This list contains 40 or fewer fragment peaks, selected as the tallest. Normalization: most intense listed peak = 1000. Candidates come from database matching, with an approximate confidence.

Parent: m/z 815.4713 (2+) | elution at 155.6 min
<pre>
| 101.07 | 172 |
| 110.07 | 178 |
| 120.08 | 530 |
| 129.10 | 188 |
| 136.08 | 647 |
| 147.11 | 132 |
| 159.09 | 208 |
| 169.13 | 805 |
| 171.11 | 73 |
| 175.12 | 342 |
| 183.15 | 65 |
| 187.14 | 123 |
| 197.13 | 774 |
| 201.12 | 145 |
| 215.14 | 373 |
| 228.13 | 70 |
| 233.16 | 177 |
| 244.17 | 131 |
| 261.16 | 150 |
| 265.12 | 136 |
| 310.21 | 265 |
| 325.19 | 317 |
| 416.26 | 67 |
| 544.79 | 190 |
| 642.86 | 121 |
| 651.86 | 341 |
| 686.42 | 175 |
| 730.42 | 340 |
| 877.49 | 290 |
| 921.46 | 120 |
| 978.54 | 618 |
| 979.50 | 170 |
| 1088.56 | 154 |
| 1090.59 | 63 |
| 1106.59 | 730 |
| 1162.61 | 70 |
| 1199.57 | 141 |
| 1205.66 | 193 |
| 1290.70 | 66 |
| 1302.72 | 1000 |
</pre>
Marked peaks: immonium Q = 101.07; immonium F = 120.08; y1 = 175.12; a2 = 187.14; b2-H2O = 197.13; b2 = 215.14; int(VQ) = 228.13; b3-H2O = 310.21; int(PVQ) = 325.19; y3 = 416.26; y9-H2O(2+) = 544.79; y11-H2O(2+) = 642.86; y11(2+) = 651.86; y6 = 730.42; y7 = 877.49; y8 = 978.54; y9 = 1106.59; y10 = 1205.66; y11 = 1302.72
Possible sequences:
1) ITIPVQTFSNLQIR (prob. 0.99)
Formula: C74H124N20O21
Calculated monoisotopic mass: 1628.9250 Da
Explained intensity: 63%
Cleavages seen: 9 of 13
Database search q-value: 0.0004
Species: Homo sapiens
Residues the ladder does not order: I1-T2, S9-L11, Q12-I13

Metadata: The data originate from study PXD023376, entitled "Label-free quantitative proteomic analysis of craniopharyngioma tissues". Sampled organism(s): Homo sapiens. Protein digestion was performed with trypsin. Fragment spectra were generated by HCD and measured on Q Exactive Plus.